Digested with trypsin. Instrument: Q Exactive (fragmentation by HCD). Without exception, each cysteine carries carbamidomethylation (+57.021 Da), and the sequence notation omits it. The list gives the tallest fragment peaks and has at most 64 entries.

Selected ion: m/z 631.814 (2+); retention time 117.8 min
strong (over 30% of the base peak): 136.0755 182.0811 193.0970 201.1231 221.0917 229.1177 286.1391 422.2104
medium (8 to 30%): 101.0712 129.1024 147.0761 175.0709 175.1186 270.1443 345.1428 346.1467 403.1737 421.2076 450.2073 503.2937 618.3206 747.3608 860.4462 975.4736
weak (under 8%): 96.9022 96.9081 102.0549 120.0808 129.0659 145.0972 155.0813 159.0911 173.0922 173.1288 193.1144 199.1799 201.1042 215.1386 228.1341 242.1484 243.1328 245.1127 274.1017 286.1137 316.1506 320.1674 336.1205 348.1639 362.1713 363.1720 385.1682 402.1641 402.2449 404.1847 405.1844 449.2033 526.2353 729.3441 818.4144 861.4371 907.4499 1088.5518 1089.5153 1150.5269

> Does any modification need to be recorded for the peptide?
The answer is no.

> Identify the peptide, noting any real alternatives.
SSLDLEDTLNR - 99%

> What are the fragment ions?
102.0549 (immonium E), 147.0761 (a2), 175.0709 (b2), 175.1186 (y1), 270.1443 (b3-H2O), 316.1506 (internal-SLD), 385.1682 (b4-H2O), 402.2449 (y3), 422.2104 (y7-NH3²⁺), 503.2937 (y4), 618.3206 (y5), 729.3441 (y6-H2O), 747.3608 (y6), 860.4462 (y7), 975.4736 (y8), 1088.5518 (y9)

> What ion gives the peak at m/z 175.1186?
mz=175.1186; ion=y1; description=the last residue (R), charge 1+

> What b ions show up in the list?
b2.

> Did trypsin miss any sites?
Zero missed sites.